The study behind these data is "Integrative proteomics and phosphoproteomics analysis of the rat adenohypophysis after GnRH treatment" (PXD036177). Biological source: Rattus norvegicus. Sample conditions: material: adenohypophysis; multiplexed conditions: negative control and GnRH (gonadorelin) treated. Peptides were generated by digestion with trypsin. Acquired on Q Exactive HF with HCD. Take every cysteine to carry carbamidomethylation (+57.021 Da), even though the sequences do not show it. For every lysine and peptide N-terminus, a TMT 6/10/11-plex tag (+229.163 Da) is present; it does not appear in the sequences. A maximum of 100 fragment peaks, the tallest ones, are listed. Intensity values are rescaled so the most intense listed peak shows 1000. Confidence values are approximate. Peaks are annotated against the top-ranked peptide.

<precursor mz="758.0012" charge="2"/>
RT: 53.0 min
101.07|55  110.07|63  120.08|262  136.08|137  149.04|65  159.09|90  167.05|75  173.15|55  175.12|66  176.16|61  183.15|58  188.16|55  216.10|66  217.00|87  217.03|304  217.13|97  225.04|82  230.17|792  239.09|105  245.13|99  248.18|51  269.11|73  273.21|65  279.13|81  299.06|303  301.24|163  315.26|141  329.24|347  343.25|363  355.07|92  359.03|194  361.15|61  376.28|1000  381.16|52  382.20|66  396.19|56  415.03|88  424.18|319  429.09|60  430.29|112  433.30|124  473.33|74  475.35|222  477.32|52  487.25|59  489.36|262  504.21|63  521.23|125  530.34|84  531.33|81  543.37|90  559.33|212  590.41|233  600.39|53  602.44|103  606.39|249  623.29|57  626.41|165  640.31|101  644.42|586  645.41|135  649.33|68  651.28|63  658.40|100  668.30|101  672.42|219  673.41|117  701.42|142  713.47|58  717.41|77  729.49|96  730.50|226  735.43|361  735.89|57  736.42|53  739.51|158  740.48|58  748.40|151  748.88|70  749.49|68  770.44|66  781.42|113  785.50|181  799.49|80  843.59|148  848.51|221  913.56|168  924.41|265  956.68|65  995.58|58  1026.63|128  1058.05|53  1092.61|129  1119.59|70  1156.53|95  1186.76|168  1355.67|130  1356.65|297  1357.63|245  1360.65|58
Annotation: {"y1 +K": 376.28, "y2 +L": 489.36, "y3 +I": 602.44, "y4 +Q": 730.50, "y5 +I": 843.59, "y6 +L": 956.68, "y7 2+ +E": 543.37, "y8 +T": 1186.76, "b1 +V": 329.24, "b2 +T": 430.29, "b3 +E": 559.33, "b4 +L": 672.42, "b5 +I": 785.50, "b6 +Q": 913.56, "b7 +I": 1026.63, "y4-NH3": 713.47, "a1": 301.24, "a3": 531.33, "a4": 644.42, "precursor-NH3 2+": 749.49, "immonium Q": 101.07, "tag ion": 230.17}
Interpretation: VTELIQILK (confidence 0.99)
Formula: C65[13C]8H129N13[15N]2O18
Precursor error: +1.9 ppm
Intensity explained: 36%
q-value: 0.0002
Protein: RNA helicase (Ddx28, D4A7Q5)
Organism: Rattus norvegicus